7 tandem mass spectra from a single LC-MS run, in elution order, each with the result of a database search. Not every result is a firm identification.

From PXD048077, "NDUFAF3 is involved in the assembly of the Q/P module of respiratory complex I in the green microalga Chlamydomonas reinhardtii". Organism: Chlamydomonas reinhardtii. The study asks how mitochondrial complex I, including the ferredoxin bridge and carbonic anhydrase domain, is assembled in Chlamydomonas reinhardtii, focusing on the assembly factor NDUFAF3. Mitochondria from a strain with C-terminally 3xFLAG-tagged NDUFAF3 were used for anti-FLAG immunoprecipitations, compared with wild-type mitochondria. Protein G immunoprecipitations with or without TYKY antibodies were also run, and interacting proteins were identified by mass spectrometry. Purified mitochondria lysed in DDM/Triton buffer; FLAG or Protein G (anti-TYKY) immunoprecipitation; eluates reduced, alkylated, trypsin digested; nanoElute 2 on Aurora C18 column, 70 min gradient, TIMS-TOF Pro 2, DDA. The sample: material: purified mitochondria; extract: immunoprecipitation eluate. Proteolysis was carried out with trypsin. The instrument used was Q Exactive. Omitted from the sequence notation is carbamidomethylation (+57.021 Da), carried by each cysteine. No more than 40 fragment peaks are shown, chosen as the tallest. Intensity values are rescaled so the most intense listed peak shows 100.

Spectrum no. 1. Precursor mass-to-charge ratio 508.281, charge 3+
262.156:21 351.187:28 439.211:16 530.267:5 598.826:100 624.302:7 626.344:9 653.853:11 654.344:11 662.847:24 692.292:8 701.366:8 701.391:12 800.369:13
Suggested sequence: VVQGLPIDGPSRER
Conf.: 60%
Alternatives: none
Peak assignments:
ion	m/z
y(6)++	351.187
y(4)-NH3	530.267
y(11)++	598.826
y(5)-H2O	626.344
y(12)-H2O++	653.853
y(12)-NH3++	654.344
y(12)++	662.847
y(6)	701.366

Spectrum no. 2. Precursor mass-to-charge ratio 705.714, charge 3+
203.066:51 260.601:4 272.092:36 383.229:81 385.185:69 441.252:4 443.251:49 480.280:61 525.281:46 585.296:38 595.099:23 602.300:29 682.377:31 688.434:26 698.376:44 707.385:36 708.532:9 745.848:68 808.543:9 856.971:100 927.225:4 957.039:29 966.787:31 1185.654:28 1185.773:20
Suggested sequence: SDSLTVVEVPEGVDSNKIVK
Conf.: 90%
Alternatives: none
Share of listed intensity explained: 54%; Cleavages seen: 6 of 19
Peak assignments:
ion	m/z
b(2)	203.066
b(3)-H2O	272.092
y(8)-NH3++	443.251
y(9)++	480.280
b(6)-H2O	585.296
y(6)	688.434
y(13)-H2O++	698.376
y(13)++	707.385
y(16)++	856.971
y(18)++	957.039
y(11)	1185.654

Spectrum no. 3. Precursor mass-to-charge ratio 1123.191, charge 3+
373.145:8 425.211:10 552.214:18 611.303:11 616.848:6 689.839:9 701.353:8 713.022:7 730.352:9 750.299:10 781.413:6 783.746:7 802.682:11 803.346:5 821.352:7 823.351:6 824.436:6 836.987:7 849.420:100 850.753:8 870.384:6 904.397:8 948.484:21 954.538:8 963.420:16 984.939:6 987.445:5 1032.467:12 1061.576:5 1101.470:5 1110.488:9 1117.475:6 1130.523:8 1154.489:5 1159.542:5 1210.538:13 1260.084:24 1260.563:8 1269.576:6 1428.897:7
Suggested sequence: MGAYEPATAASTGAAAEEAGGAGAGDALVPAAGGASYR
Conf.: 60%
Alternatives: none
Peak assignments:
ion	m/z
y(3)	425.211
b(5)	552.214
b(8)-H2O	803.346
b(8)	821.352
y(9)	849.420
y(10)	948.484
b(10)	963.420
y(11)	1061.576
y(27)++	1159.542

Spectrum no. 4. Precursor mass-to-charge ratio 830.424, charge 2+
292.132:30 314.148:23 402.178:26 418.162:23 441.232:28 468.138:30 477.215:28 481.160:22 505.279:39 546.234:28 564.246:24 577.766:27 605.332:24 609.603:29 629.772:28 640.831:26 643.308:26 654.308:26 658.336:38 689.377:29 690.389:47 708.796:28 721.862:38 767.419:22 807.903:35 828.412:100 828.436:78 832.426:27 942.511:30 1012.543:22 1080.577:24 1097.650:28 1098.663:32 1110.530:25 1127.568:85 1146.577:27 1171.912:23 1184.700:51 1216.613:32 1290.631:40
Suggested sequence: AGAGLYDALGQEPELR
Conf.: 90%
Alternatives: none
Share of listed intensity explained: 25%; Cleavages seen: 4 of 15
Peak assignments:
ion	m/z
y(13)-H2O++	721.862
y(7)	828.412
b(9)	832.426
y(9)	1012.543
y(10)-NH3	1110.530
y(10)	1127.568
y(11)	1290.631

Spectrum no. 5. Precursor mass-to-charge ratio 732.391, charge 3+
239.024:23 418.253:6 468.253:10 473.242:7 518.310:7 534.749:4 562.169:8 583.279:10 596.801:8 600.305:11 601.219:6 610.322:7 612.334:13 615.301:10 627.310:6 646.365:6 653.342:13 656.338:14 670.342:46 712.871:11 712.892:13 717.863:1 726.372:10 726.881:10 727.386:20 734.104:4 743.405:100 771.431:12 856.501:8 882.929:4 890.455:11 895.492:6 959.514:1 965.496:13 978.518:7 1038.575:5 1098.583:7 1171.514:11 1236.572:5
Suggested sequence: [Gln->pyro-Glu]-QKDLDAGRLPDFLPETAAVR
Conf.: 90%
Alternatives: none
Share of listed intensity explained: 52%; Cleavages seen: 9 of 19
Peak assignments:
ion	m/z
b(4)	468.253
int. LPDF	473.242
b(5)	583.279
b(11)++	596.801
y(6)	646.365
b(12)++	670.342
b(13)-H2O++	717.863
precursor-H2O+++	726.372
b(13)++	726.881
y(7)	743.405
y(14)++	771.431
y(8)	856.501
b(16)++	890.455
y(18)++	978.518

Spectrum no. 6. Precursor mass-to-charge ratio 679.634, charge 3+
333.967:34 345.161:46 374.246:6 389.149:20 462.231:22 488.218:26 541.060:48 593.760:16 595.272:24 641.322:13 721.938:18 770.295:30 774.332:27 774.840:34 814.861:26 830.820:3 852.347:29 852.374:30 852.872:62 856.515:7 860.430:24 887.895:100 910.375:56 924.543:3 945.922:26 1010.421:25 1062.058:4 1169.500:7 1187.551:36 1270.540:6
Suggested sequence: FDAGVMETYLDDMRDMK
Conf.: 90%
Alternatives: none
Share of listed intensity explained: 37%; Cleavages seen: 5 of 16
Peak assignments:
ion	m/z
y(9)++	593.760
y(12)++	774.332
y(12)++ isotope	774.840
y(13)-H2O++	814.861
y(14)++	852.374
y(15)++	887.895
y(7)	910.375
y(9)-NH3	1169.500
y(10)-NH3	1270.540

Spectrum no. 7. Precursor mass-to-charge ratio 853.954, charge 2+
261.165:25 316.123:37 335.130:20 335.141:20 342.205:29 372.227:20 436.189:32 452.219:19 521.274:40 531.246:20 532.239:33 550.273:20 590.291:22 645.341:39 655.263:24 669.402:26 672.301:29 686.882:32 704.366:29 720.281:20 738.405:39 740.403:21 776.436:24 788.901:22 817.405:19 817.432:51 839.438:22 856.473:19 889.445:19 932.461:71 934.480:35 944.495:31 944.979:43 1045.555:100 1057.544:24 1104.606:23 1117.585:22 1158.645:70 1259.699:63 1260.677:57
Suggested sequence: GYNLTLLDLDEATLR
Conf.: 99%
Alternatives: none
Share of listed intensity explained: 39%; Cleavages seen: 7 of 14
Peak assignments:
ion	m/z
b(3)	335.130
y(3)-NH3	372.227
b(5)-H2O	531.246
b(5)-NH3	532.239
y(12)++	686.882
y(6)	704.366
y(7)	817.432
y(8)	932.461
y(9)	1045.555
y(10)	1158.645
y(11)	1259.699